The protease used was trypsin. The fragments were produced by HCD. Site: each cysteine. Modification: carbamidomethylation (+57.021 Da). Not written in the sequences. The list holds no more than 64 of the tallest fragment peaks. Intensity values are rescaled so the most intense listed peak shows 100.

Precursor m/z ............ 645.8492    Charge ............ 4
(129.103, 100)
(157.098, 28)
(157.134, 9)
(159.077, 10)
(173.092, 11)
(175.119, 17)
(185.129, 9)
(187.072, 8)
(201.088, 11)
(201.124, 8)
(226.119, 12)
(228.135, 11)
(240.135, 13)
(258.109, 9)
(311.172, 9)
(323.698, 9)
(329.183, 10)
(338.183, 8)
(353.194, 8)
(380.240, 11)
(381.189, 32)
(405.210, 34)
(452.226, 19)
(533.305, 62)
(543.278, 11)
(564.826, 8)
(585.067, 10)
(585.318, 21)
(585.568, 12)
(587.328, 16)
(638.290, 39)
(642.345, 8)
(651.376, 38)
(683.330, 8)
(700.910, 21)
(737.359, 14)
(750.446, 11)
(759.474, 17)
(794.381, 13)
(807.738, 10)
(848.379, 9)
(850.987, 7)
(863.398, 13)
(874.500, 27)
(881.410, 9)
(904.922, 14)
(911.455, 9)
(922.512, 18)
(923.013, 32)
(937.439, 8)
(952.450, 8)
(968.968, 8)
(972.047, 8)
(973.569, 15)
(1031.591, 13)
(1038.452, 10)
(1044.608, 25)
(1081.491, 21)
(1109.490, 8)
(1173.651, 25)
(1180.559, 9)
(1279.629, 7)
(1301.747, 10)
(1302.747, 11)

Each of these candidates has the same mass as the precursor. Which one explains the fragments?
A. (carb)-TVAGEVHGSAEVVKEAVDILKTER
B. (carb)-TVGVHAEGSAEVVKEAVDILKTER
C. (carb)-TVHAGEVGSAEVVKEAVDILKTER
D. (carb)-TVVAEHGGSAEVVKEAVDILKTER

(C)
Match counts for b and y ions: 24 for A, 24 for B, 28 for C and 25 for D.

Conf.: secure, 99%
Peak identities: 129.103 (internal VG-28); 157.098 (internal VG); 159.077 (internal SA); 173.092 (internal AE-28); 175.119 (y1); 187.072 (internal GE); 201.088 (internal AE); 226.119 (b2-18); 258.109 (internal AGE); 311.172 (internal KEA-18); 323.698 (y5(2+)); 329.183 (internal KEA); 353.194 (a3); 380.240 (y6(2+)); 381.189 (b3); 405.210 (y3); 452.226 (b4); 533.305 (y4); 585.067 (y22(4+)); 585.318 (y22(4+) isotope); 585.568 (y22(4+) 2nd isotope); 587.328 (y10(2+)); 638.290 (b6); 651.376 (y11(2+)); 700.910 (y12(2+)); 737.359 (b7); 750.446 (y13(2+)); 759.474 (y6); 794.381 (b8); 863.398 (b9-18); 874.500 (y7); 881.410 (b9); 911.455 (b18(2+)); 922.512 (y17(2+)); 923.013 (y17(2+) isotope); 952.450 (b10); 972.047 (y18(2+)); 973.569 (y8); 1044.608 (y9); 1081.491 (b11); 1173.651 (y10); 1180.559 (b12); 1279.629 (b13); 1301.747 (y11); 1302.747 (y11 isotope)